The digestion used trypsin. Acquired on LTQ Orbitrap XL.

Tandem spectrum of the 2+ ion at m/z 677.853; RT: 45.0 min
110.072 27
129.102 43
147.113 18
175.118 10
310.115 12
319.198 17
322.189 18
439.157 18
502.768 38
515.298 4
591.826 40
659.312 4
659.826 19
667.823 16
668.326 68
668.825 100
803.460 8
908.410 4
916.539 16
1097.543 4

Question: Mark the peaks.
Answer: imm. H = 110.072, y1-H2O = 129.102, y1 = 147.113, b3 = 310.115, y3 = 319.198, b4 = 439.157, y10++ = 591.826, y7 = 803.460, b8 = 908.410, y8 = 916.539

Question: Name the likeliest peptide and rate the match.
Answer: {"GDHELNEIKATK": 0.99}

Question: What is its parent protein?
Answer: Proline--tRNA ligase (proS, Q88NK2), residues 298 to 309.